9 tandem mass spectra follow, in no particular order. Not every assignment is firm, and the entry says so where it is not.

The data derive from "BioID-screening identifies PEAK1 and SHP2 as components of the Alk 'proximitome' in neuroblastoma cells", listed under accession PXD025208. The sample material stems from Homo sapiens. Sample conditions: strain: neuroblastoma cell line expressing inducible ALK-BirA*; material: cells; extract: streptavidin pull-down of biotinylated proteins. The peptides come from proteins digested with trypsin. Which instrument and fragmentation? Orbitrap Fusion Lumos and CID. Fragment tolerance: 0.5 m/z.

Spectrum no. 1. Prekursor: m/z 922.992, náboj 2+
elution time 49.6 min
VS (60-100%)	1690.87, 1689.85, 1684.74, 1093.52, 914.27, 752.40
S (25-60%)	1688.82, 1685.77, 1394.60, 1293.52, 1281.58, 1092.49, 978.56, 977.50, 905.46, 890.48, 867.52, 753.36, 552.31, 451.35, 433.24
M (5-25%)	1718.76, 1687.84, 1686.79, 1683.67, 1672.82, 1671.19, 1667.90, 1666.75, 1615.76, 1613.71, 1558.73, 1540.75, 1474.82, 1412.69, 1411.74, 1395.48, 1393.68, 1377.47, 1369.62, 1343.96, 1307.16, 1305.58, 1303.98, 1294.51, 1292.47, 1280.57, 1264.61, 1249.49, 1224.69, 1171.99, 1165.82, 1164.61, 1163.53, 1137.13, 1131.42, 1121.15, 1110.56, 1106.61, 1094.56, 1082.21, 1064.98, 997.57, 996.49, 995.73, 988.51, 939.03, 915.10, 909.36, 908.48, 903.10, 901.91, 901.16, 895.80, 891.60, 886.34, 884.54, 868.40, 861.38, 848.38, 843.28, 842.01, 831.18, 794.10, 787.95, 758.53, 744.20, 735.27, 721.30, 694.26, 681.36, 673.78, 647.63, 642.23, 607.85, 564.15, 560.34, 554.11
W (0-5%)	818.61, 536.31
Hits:
1. (tmtpro)-QMGNLEDAETK(tmtpro) with an M+1 precursor 99%
Elemental formula: C65[13C]14H132N16[15N]4O27S; From protein: Protein ELYS (AHCTF1, Q8WYP5)
Peak annotations: 433.24 b1, 451.35 y1, 536.31 a2, 552.31 y2, 564.15 b2, 681.36 y3, 735.27 b4, 752.40 y4, 753.36 y4+i, 848.38 b5, 867.52 y5, 868.40 y5+i, 914.27 parent-NH3²⁺, 977.50 b6, 996.49 y6, 1092.49 b7, 1163.53 b8, 1264.61 a9, 1280.57 y9, 1292.47 b9, 1393.68 b10 or y10-H2O, 1394.60 y10-NH3, 1395.48 y10-NH3+i, 1411.74 y10

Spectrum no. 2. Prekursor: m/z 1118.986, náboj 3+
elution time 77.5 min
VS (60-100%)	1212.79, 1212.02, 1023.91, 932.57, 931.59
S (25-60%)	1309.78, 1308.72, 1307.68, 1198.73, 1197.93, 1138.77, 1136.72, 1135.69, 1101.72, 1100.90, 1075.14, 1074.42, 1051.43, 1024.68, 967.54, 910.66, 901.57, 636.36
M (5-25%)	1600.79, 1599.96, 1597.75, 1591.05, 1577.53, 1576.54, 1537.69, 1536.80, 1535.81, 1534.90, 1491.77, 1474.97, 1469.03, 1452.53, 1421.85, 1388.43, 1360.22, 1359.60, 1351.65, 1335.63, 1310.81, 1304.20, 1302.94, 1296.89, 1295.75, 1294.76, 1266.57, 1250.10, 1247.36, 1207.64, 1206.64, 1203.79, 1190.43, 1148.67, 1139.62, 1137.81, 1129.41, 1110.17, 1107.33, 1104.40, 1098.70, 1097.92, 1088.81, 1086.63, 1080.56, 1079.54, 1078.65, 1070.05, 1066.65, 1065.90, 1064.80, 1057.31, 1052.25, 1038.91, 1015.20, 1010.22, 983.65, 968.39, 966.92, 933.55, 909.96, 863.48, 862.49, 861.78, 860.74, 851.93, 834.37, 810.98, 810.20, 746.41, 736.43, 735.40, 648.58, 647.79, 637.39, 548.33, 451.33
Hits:
1. (tmtpro)-NESN(deam)IK(tmtpro)PVQTVNITAGFPVVGQK(tmtpro) with an M+1 precursor 55%
2. (tmtpro)-NESNIK(tmtpro)PVQTVN(deam)ITAGFPVVGQK(tmtpro) with an M+1 precursor 25%
From protein: Breast cancer type 1 susceptibility protein (BRCA1, P38398)
Peak annotations, taking the likeliest candidate: 451.33 y1, 548.33 b2, 636.36 y3, 637.39 y3+i, 648.58 b6²⁺, 735.40 y4, 736.43 y4+i, 746.41 b8²⁺, 834.37 y5, 910.66 b11²⁺, 931.59 y6, 967.54 b12²⁺, 1015.20 b13-H2O²⁺, 1023.91 b13²⁺, 1078.65 y7, 1079.54 y7+i, 1110.17 b15²⁺, 1135.69 y8, 1138.77 b16²⁺, 1206.64 y9, 1212.02 b17²⁺, 1295.75 b6, 1296.89 b6+i, 1302.94 y19²⁺, 1307.68 y10, 1360.22 y20²⁺ or b20²⁺, 1388.43 b21²⁺, 1452.53 b22²⁺, 1474.97 b8-NH3, 1491.77 b8, 1534.90 y12, 1535.81 y12+i

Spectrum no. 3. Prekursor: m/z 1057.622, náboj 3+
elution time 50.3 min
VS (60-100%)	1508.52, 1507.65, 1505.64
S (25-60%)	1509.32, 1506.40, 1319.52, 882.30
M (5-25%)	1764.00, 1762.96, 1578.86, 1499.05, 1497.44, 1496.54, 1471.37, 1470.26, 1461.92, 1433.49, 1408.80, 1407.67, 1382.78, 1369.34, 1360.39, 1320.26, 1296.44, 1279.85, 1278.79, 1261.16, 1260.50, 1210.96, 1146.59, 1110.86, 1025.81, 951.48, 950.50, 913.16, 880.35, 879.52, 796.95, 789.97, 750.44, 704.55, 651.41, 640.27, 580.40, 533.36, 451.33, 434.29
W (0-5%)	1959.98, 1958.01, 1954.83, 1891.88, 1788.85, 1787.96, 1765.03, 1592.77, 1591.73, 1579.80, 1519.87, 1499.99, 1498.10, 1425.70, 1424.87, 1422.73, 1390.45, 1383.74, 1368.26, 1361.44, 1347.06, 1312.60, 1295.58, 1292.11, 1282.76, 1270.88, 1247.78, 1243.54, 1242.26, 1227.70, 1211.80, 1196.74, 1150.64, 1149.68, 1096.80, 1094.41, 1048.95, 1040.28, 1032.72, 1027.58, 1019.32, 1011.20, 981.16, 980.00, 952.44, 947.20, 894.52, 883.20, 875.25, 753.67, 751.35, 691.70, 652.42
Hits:
1. (tmtpro)-EVPSK(tmtpro)EEPSPVK(tmtpro)AEVAEK(tmtpro) with an M+1 precursor 99%
Elemental formula: C117[13C]28H241N25[15N]8O43; From protein: Microtubule-associated protein 1B (MAP1B, P46821)
Peak annotations: 434.29 b1, 451.33 y1, 533.36 b2, 580.40 y2, 640.27 b6²⁺, 651.41 y3, 652.42 y3+i, 704.55 b7²⁺, 750.44 y4, 751.35 y4+i, 789.97 y9²⁺, 879.52 y5, 882.30 y11²⁺, 894.52 b11²⁺, 913.16 y17³⁺, 950.50 y6, 951.48 y6+i, 1011.20 y13²⁺, 1110.86 b12²⁺, 1146.59 b13²⁺, 1149.68 b5, 1150.64 b5+i, 1210.96 b14²⁺, 1260.50 b15²⁺, 1270.88 y15²⁺, 1278.79 b6, 1279.85 b6+i, 1319.52 y16²⁺, 1360.39 b17²⁺, 1382.78 y7, 1383.74 y7+i, 1407.67 b7, 1408.80 b7+i, 1762.96 y11, 1764.00 y11+i, 1787.96 b11, 1788.85 b11+i

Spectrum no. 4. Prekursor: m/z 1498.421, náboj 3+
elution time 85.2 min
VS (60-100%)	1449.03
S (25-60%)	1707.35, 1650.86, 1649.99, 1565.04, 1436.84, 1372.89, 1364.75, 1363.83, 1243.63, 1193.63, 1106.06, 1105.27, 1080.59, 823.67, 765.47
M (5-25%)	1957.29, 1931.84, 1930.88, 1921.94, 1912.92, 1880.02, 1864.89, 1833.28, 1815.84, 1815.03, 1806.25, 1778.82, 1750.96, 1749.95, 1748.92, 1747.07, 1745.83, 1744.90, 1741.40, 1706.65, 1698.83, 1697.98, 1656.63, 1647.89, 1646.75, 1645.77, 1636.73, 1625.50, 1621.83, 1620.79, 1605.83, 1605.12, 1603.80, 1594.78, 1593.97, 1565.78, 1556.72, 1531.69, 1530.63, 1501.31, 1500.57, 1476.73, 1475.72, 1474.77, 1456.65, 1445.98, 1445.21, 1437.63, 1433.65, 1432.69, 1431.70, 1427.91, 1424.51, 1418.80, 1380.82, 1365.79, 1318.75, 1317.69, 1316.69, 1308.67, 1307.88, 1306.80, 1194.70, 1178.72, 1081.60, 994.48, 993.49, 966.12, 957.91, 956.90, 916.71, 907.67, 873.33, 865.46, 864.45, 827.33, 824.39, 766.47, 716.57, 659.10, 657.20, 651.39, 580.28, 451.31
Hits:
1. (tmtpro)-YTEEGK(tmtpro)DVDVSVYDFEEEQQEGLLSEVNAEK(tmtpro) with an M+2 precursor 55%
2. (tmtpro)-YTEEGK(tmtpro)DVDVSVYDFEEEQ(deam)QEGLLSEVNAEK(tmtpro) with an M+1 precursor 35%
3. (tmtpro)-YTEEGK(tmtpro)DVDVSVYDFEEEQQ(deam)EGLLSEVNAEK(tmtpro) with an M+1 precursor 5%
From protein: Transcriptional repressor CTCF (CTCF, P49711)
Peak annotations, taking the likeliest candidate: 451.31 y1, 580.28 y2, 651.39 y3, 659.10 b6²⁺, 716.57 b7²⁺, 765.47 y4, 766.47 y4+i, 823.67 b9²⁺, 827.33 b4, 864.45 y5, 865.46 y5+i, 916.71 b11²⁺, 966.12 b12²⁺, 993.49 y6, 994.48 y6+i, 1080.59 y7, 1081.60 y7+i, 1105.27 b14²⁺, 1178.72 b15²⁺, 1193.63 y8, 1194.70 y8+i, 1306.80 y9, 1307.88 b17²⁺, 1316.69 b6, 1317.69 b6+i, 1363.83 y10, 1364.75 y10+i, 1431.70 b7, 1432.69 b7+i, 1474.77 y11-H2O, 1475.72 y11-NH3, 1476.73 y11-NH3+i, 1500.57 b20²⁺, 1565.04 b21²⁺, 1603.80 y12-NH3, 1620.79 y12, 1645.77 b9, 1649.99 b23²⁺, 1706.65 b24²⁺, 1744.90 b10, 1745.83 b10+i, 1748.92 y13, 1833.28 y27²⁺, 1930.88 b12, 1931.84 b12+i

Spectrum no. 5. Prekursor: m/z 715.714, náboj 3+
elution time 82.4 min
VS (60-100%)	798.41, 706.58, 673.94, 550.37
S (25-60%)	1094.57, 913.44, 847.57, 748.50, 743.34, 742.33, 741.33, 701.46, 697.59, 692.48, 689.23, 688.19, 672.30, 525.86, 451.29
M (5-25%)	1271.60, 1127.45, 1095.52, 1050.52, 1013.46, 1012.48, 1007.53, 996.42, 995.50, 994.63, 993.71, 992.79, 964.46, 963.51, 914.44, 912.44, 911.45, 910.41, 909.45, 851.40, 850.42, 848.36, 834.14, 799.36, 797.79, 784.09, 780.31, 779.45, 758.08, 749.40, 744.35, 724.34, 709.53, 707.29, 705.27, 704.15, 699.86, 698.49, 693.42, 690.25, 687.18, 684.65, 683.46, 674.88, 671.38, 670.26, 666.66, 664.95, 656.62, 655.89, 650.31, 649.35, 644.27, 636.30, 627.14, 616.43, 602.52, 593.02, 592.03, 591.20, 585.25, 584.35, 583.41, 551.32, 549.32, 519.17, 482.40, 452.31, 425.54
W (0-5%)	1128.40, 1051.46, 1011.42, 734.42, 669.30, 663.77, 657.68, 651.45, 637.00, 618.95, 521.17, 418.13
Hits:
1. (tmtpro)-MLTEAIMHDC(mmts)VVK(tmtpro) with an M+1 precursor 99%
Elemental formula: C80[13C]14H160N18[15N]4O25S4
Peak annotations: 451.29 y1, 452.31 y1+i, 482.40 b6²⁺, 525.86 y6²⁺, 549.32 b2, 550.37 y2, 551.32 y2+i, 591.20 y7²⁺, 616.43 b8²⁺, 649.35 y3, 664.95 b9-H2O²⁺, 673.94 b9²⁺, 683.46 y9²⁺, 709.53 parent-H2O³⁺, 748.50 b10²⁺, 779.45 b4, 797.79 b11²⁺, 798.41 y4, 799.36 y4+i, 847.57 b12²⁺, 850.42 b5, 851.40 b5+i, 913.44 y5, 914.44 y5+i, 963.51 b6, 964.46 b6+i, 1050.52 y6, 1051.46 y6+i, 1094.57 b7, 1095.52 b7+i

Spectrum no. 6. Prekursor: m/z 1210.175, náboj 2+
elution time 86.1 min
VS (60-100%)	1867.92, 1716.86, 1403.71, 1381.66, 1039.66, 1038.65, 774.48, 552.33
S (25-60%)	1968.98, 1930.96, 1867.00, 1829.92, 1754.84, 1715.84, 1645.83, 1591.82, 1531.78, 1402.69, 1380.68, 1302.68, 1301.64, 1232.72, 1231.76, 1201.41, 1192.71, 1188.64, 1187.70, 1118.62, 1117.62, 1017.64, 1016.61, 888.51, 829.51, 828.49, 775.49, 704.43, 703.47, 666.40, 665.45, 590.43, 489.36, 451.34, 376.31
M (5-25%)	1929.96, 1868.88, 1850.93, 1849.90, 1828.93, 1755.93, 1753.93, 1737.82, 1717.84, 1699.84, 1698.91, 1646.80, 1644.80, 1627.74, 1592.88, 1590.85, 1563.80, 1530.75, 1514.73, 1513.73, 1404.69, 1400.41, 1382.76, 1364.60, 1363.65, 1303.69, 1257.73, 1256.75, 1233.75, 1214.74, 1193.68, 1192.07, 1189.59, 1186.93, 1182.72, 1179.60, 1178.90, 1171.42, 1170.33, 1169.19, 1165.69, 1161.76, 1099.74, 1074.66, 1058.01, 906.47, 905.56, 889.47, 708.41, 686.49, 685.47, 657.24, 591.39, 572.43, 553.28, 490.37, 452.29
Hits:
1. (tmtpro)-AITIANQTNC(mmts)PLYITK(tmtpro) with an M+1 precursor 95%
Elemental formula: C95[13C]14H182N22[15N]4O30S2; From protein: Dihydropyrimidinase-related protein 2 (DPYSL2, Q16555)
Peak annotations: 376.31 b1, 451.34 y1, 452.29 y1+i, 489.36 b2, 490.37 b2+i, 552.33 y2, 553.28 y2+i, 572.43 b3-H2O, 590.43 b3, 591.39 b3+i, 665.45 y3, 685.47 b4-H2O, 686.49 b4-H2O+i, 703.47 b4, 704.43 b4+i, 774.48 b5, 775.49 b5+i, 828.49 y4, 829.51 y4+i, 888.51 b6, 889.47 b6+i, 1016.61 b7, 1017.64 b7+i, 1038.65 y6, 1039.66 y6+i, 1099.74 b8-H2O, 1117.62 b8, 1118.62 b8+i, 1187.70 y7, 1188.64 y7+i, 1214.74 b9-NH3, 1231.76 b9, 1232.72 b9+i, 1301.64 y8, 1363.65 b10-NH3, 1380.68 b10, 1402.69 y9, 1513.73 y10-NH3, 1530.75 y10, 1590.85 b12, 1627.74 y11-NH3, 1644.80 y11, 1698.91 y12-NH3, 1715.84 y12, 1753.93 b13, 1828.93 y13, 1849.90 b14-NH3, 1867.00 b14, 1929.96 y14

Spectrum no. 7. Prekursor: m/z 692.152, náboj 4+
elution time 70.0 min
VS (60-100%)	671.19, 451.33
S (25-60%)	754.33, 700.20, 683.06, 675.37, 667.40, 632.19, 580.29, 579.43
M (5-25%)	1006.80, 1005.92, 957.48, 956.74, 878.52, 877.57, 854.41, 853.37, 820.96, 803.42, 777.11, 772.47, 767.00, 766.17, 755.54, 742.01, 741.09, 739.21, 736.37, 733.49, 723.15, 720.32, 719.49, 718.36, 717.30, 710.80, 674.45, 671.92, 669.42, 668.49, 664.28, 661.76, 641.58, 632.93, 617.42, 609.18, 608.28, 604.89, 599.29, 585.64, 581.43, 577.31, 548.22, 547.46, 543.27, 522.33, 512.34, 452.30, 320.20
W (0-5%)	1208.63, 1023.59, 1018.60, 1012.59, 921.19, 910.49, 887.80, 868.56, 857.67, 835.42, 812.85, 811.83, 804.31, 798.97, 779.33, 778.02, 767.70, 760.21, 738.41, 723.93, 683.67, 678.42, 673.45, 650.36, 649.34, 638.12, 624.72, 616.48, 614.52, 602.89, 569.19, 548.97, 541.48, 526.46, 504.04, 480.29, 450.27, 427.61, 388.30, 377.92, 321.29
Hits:
1. (tmtpro)-ASTTLDIK(tmtpro)DSISAVSSEK(tmtpro) with an M+1 precursor 99%
Elemental formula: C101[13C]21H209N23[15N]6O41; From protein: Microtubule-associated protein 1B (MAP1B, P46821)
Peak annotations: 451.33 y1, 452.30 y1+i, 667.40 y3, 668.49 y3+i, 720.32 b8²⁺, 754.33 y4, 853.37 y5, 877.57 b11²⁺, 956.74 b13²⁺

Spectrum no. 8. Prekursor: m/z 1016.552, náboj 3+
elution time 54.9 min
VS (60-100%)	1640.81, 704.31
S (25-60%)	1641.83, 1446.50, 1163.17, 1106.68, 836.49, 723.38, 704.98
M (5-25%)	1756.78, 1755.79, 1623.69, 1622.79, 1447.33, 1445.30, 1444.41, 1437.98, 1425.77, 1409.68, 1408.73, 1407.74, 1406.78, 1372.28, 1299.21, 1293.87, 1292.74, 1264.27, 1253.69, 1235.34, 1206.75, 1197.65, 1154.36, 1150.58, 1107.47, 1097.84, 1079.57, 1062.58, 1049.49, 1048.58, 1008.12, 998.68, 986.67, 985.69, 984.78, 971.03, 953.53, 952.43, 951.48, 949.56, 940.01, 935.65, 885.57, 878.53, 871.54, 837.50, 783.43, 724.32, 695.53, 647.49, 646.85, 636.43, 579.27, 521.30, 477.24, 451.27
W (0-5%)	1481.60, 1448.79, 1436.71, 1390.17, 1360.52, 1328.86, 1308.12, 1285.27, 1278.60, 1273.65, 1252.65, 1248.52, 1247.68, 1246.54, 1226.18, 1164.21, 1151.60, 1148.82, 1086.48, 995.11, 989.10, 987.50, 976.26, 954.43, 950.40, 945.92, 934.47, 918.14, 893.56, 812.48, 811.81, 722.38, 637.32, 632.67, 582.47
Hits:
1. (tmtpro)-SEK(tmtpro)PLEN(deam)GTGFQAQDISGQK(tmtpro) 95%
Elemental formula: C114[13C]21H218N28[15N]6O44; From protein: E3 SUMO-protein ligase RanBP2 (RANBP2, P49792)
Peak annotations: 451.27 y1, 477.24 b3²⁺, 521.30 b2, 579.27 y2, 636.43 y3, 637.32 y3+i, 646.85 b6²⁺, 704.31 b7²⁺, 723.38 y4, 724.32 y4+i, 836.49 y5, 837.50 y5+i, 878.53 y14²⁺, 885.57 b11²⁺, 949.56 b12²⁺, 951.48 y6, 952.43 y6+i, 953.53 b3, 954.43 b3+i, 1062.58 y7-NH3, 1079.57 y7, 1106.68 b15²⁺, 1150.58 y8, 1151.60 y8+i, 1163.17 b16²⁺, 1206.75 b17²⁺, 1235.34 b18²⁺, 1264.27 y18²⁺, 1278.60 y9, 1292.74 b6, 1293.87 b6+i, 1299.21 b19²⁺, 1328.86 y19²⁺, 1407.74 b7, 1408.73 b7+i, 1425.77 y10, 1640.81 y13, 1641.83 y13+i, 1755.79 y14, 1756.78 y14+i

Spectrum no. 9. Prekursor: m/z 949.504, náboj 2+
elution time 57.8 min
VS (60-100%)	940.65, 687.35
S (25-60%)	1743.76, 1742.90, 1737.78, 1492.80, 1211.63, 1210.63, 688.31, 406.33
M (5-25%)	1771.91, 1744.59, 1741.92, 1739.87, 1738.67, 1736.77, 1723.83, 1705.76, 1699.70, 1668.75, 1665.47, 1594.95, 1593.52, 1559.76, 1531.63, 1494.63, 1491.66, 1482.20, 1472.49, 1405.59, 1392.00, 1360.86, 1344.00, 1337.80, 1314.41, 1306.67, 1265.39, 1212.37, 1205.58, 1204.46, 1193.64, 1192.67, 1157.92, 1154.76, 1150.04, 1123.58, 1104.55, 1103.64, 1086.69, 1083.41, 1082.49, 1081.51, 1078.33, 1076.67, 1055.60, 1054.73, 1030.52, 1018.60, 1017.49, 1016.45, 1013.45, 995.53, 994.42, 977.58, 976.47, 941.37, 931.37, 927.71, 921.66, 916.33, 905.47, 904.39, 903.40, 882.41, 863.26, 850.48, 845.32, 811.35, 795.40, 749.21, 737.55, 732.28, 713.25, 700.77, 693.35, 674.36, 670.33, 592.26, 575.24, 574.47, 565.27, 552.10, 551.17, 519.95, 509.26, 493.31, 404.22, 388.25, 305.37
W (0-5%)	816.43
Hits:
1. (tmtpro)-TSVTTSISEPWTQR with an M+1 precursor 95%
Elemental formula: C76[13C]7H134N20[15N]2O28; From protein: A-kinase anchor protein 11 (AKAP11, Q9UKA4)
Peak annotations: 404.22 y3, 406.33 b1, 493.31 b2, 574.47 b3-H2O, 592.26 b3, 670.33 y5-NH3, 687.35 y5, 693.35 b4, 816.43 y6, 903.40 y7, 976.47 b7-H2O, 994.42 b7, 1016.45 y8, 1081.51 b8, 1103.64 y9, 1104.55 y9+i, 1192.67 b9-H2O, 1204.46 y10, 1210.63 b9, 1491.66 y13, 1594.95 b12, 1705.76 b13-NH3